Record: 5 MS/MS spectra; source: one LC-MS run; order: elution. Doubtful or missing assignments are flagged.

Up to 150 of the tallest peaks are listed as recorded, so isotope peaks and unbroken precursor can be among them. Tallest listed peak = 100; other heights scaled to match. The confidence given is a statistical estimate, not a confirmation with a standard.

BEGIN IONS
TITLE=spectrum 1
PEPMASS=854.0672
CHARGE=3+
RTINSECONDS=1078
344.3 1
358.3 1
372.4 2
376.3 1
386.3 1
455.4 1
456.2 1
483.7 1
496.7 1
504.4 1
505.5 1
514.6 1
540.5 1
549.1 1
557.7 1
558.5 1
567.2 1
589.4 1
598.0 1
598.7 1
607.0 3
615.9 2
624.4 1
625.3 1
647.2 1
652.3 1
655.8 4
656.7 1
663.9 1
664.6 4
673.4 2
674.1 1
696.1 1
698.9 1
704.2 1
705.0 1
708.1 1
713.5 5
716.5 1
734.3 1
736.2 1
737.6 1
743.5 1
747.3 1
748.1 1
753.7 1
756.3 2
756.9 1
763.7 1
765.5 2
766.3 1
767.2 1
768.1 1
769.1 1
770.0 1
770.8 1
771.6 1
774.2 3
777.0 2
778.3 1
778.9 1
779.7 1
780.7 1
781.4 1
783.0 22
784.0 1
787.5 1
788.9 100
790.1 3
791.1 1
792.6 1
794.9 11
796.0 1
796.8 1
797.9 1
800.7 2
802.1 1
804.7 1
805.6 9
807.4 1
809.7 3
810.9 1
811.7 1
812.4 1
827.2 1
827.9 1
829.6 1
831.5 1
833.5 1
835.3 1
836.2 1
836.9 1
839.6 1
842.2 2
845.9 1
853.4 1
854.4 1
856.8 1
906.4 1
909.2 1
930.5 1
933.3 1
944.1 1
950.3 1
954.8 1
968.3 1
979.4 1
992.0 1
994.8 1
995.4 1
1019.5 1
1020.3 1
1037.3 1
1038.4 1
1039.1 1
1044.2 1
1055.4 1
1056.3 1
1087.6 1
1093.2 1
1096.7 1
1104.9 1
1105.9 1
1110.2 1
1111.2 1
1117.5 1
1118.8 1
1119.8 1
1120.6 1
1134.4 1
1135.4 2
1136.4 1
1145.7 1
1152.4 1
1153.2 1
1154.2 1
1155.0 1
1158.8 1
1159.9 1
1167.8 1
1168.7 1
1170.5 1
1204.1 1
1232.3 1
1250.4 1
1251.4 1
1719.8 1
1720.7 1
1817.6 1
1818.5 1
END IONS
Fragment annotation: b7++ = 655.8, b8++ +D = 713.5, b7-H3PO4++ = 607.0, b8-H3PO4++ = 664.6, b10-H3PO4++ = 765.5, b10-H2O++ = 805.6
Possible peptides:
1. (tmt)-RK(tmt)PS(ph)TSDDSDS(ph)NFEK(tmt) (0.60)
2. (tmt)-RK(tmt)PSTS(ph)DDSDS(ph)NFEK(tmt) (0.10)
3. (tmt)-RK(tmt)PS(ph)TSDDS(ph)DSNFEK(tmt) (0.05)
4. (tmt)-RK(tmt)PST(ph)SDDSDS(ph)NFEK(tmt) (0.05)
The peaks do not settle the modification site.
Source protein: DNA topoisomerase 2-alpha (TOP2A, P11388)
Species: Homo sapiens

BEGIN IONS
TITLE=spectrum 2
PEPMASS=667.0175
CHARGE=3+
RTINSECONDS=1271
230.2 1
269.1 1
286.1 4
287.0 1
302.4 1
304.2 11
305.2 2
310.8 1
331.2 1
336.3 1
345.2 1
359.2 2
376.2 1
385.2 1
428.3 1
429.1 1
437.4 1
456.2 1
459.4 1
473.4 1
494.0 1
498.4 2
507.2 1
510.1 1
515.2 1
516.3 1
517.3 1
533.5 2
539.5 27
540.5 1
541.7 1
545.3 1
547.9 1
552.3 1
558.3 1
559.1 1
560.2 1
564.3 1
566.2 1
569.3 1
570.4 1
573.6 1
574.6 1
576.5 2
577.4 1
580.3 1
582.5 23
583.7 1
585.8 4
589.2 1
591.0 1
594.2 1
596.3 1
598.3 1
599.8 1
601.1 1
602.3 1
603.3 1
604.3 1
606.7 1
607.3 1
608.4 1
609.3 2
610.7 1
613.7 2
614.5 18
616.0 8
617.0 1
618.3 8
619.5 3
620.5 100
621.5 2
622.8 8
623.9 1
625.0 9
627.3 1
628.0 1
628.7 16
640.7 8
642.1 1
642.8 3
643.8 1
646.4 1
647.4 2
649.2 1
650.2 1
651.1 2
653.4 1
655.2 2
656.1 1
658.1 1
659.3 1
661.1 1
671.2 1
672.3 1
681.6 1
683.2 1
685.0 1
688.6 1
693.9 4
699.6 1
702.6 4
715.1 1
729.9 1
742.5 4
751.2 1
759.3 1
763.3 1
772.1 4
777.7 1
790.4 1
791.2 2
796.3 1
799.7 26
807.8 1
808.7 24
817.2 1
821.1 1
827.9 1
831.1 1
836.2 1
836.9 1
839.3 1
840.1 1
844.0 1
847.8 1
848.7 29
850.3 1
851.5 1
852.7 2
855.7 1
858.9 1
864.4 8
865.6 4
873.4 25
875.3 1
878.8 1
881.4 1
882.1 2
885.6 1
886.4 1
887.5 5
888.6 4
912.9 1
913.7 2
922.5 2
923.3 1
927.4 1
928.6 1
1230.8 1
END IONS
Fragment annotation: y2 +ER = 304.2, y5 +K(tmt)PD = 873.4, y8++ +PFL = 616.0, b10++ = 848.7, b11+++ +E = 609.3, y2-H2O = 286.1, y11-H3PO4++ = 772.1, b10-H3PO4++ = 799.7, b11-H3PO4++ = 864.4, b11-H3PO4+++ = 576.5
Possible peptides:
1. (tmt)-ESRS(ph)PFLK(tmt)PDER (0.95)
2. (tmt)-ES(ph)RSPFLK(tmt)PDER (0.05)
The peaks do not settle the modification site.
Modified residues: a TMT 6/10/11-plex tag on the N-terminus, phosphorylation on S4 and a TMT 6/10/11-plex tag on K8
Share of listed intensity explained: 24%
Source protein: Splicing factor, arginine/serine-rich 19 (SCAF1, Q9H7N4)
Species: Homo sapiens
Order not fixed by the main ion series: E1-S4, P5-L7, K8-D10

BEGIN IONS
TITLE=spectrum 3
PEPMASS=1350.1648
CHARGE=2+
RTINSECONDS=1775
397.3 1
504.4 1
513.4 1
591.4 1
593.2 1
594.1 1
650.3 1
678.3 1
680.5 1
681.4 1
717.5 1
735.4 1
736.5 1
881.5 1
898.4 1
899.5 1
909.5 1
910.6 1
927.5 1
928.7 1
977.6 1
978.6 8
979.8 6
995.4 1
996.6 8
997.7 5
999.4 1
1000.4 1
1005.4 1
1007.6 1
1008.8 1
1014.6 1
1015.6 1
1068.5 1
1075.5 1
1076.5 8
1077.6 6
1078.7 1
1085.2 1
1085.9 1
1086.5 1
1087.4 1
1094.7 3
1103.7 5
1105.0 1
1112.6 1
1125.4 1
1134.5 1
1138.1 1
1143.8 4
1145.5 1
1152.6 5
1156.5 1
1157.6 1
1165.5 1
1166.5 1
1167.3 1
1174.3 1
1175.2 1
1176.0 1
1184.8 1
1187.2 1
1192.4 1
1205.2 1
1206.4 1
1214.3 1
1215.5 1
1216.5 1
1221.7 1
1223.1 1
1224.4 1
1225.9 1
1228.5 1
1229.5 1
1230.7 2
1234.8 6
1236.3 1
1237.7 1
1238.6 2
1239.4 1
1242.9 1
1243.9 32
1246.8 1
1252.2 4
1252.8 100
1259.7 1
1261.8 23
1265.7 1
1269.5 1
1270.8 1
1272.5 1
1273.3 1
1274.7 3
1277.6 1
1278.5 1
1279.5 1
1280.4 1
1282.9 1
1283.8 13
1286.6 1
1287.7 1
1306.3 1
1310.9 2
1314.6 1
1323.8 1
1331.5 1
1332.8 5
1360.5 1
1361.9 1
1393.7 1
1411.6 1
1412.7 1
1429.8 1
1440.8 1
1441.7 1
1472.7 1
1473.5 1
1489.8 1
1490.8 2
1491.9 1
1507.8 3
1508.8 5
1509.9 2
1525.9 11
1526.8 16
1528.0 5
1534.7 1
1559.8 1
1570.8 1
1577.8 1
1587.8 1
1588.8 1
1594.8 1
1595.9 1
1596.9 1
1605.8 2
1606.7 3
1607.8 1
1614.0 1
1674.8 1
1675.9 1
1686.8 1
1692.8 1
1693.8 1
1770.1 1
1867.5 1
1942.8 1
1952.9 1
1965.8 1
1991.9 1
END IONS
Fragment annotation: y9 = 1143.8, y12 +PS(ph)T = 1508.8, b6 = 1094.7, y13-H3PO4 = 1507.8, b6-H3PO4 = 996.6, b6-H2O = 1076.5, b6-H3PO4 M+1 = 997.7, y12 M+1 = 1509.9
Possible peptides:
1. (tmt)-S(ph)PVGK(tmt)SPPS(ph)TGSTYGSSQK(tmt) (0.25)
2. (tmt)-S(ph)PVGK(tmt)SPPST(ph)GSTYGSSQK(tmt) (0.20)
3. (tmt)-S(ph)PVGK(tmt)SPPSTGS(ph)TYGSSQK(tmt) (0.10)
4. (tmt)-S(ph)PVGK(tmt)S(ph)PPSTGSTYGSSQK(tmt) (0.05)
The peaks do not settle the modification site.

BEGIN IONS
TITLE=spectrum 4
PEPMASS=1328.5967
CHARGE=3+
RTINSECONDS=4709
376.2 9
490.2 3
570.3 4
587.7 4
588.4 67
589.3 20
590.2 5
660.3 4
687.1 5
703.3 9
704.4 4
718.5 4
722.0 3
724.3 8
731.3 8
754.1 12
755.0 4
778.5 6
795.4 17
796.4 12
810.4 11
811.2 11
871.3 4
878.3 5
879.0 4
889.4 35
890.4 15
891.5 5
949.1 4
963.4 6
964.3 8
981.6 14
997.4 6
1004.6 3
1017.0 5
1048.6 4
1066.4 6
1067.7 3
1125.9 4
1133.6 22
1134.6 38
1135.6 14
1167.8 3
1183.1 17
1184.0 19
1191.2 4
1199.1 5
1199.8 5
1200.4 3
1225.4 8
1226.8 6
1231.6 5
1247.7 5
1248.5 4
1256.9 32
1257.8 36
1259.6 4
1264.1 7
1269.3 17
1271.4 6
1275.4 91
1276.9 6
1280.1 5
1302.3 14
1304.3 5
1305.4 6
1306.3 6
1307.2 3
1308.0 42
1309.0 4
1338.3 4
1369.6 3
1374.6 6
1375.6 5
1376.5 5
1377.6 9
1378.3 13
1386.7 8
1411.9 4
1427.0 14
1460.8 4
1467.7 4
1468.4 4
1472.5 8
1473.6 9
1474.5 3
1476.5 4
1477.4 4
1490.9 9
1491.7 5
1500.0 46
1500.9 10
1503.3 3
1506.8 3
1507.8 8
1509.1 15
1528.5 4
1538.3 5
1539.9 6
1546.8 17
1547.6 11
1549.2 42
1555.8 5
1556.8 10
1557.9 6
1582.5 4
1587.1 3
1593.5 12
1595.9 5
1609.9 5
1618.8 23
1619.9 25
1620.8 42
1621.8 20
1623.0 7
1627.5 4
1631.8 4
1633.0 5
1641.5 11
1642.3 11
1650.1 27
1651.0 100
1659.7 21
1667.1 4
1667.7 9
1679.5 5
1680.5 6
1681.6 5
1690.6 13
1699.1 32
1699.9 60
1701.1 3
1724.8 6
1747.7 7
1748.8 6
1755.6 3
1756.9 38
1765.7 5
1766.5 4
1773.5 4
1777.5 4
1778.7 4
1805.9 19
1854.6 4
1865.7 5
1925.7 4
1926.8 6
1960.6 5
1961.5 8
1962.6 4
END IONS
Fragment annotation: y1 +K(tmt) = 376.2, y3 +PD = 588.4, y4 +D = 703.3, y6 +GE = 889.4, y7 +D = 1004.6, y8 +E = 1133.6, y10 +GD = 1305.4, y11 +S(ph) = 1472.5, y19++ = 1183.1, y21++ +AI = 1275.4, y26++ = 1546.8, b2 +(tmt)-M(ox)L = 490.2, b5 +PHA = 795.4, b8 +PGV = 1048.6, b12 = 1506.8, b12++ = 754.1, b21++ = 1256.9, b25++ = 1490.9, b28++ +DGE = 1641.5, y11-H3PO4 = 1374.6, y13-H3PO4 = 1618.8, y16-H3PO4++ = 963.4, y25-H2O++ = 1509.1, b24-H3PO4++ = 1377.6, y18++ or b19++ = 1134.6, b29-H3PO4++ or y29-H3PO4++ = 1650.1, y29++ or b29++ = 1699.1, y3 M+1 = 589.3, y4 M+1 = 704.4, y6 M+1 = 890.4, y11-H3PO4 M+1 = 1375.6, y11 M+1 = 1473.6
Possible peptides:
1. (tmt)-M(ox)LPHAPGVQMQAIPEDAVHEDS(ph)GDEDGEDPDK(tmt) (0.95)
Modified residues: a TMT 6/10/11-plex tag on the N-terminus, oxidation on M1, phosphorylation on S22 and a TMT 6/10/11-plex tag on K32
Share of listed intensity explained: 34%
Source protein: Histone deacetylase 2 (HDAC2, Q92769)
Species: Homo sapiens
Order not fixed by the main ion series: M1-L2, P3-A5, G7-V8, Q9-Q11, P14-D21, G23-D24, G27-E28, P30-D31

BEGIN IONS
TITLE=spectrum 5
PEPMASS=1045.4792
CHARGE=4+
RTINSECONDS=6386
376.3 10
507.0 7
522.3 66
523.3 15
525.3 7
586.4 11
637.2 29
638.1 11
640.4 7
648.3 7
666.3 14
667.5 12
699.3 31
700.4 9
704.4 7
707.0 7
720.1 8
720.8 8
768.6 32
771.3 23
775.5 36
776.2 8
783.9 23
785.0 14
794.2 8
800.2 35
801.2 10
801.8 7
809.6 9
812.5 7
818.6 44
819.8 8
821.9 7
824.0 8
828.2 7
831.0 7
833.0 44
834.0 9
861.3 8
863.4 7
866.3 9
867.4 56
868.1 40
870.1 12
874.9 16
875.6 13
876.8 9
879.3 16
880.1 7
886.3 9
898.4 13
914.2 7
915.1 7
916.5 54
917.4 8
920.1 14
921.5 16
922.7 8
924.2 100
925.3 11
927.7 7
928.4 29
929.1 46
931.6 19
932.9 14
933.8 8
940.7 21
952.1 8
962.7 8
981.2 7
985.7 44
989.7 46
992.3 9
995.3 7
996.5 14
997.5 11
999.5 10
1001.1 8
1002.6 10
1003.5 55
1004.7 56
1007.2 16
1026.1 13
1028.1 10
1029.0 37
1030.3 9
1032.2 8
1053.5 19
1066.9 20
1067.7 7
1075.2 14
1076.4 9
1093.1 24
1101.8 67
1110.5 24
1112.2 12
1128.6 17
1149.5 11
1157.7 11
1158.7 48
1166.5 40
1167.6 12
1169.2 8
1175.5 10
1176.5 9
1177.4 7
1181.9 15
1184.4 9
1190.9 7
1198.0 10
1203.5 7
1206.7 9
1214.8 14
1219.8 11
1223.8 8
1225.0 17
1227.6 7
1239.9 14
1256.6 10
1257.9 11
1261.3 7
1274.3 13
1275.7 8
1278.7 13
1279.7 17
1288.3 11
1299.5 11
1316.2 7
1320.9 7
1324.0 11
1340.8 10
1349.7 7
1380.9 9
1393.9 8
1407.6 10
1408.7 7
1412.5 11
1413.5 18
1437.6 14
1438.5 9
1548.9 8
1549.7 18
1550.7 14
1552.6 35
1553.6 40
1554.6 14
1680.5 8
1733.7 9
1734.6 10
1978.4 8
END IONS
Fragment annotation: y4 = 522.3, y5 +D = 637.2, y6 +Y = 800.2, y7 +Q = 928.4, y8 +F = 1075.2, y12 = 1549.7, y12++ = 775.5, y14 +PS = 1733.7, y14++ = 867.4, y21++ = 1257.9, b4 = 699.3, b5 +S(ph) = 866.3, b8 +PEG = 1149.5, b10 +EE = 1407.6, b12++ +QE = 833.0, b25++ = 1552.6, b9-NH3 = 1261.3, b11-H3PO4 = 1437.6, b16-H3PO4++ = 1004.7, b18-H3PO4++ = 1110.5, b16++ or b17-H3PO4++ = 1053.5, b17++ or y18++ = 1101.8, y4 M+1 = 523.3, y5 M+1 = 638.1, b4 M+1 = 700.4, y6 M+1 = 801.2, b10 M+1 = 1408.7, b11-H3PO4 M+1 = 1438.5, y12 M+1 = 1550.7
Possible peptides:
1. (tmt)-NLELS(ph)PEGEEQESLLQPDQPSPEFTFQYDPSYR (0.99)
Modified residues: a TMT 6/10/11-plex tag on the N-terminus and phosphorylation on S5
Share of listed intensity explained: 29%
Source protein: G-protein coupled receptor-associated sorting protein 2 (GPRASP2, Q96D09)
Species: Homo sapiens
Order not fixed by the main ion series: N1-L4, P6-G8, Q11-E12, S13-Q19, P20-S21, P22-T25, P30-R33

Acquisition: Species sampled: Homo sapiens. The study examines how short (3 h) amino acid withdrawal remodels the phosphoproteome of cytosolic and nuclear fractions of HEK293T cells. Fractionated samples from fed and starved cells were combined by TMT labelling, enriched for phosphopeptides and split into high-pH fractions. Sample details: strain: HEK293T; material: cells; extract: phosphopeptide enrichment (Fe-NTA); fraction: 5. Protease used: trypsin. Run on Orbitrap Fusion Lumos, fragmented with CID. Fragment m/z values are accurate only to about 0.5.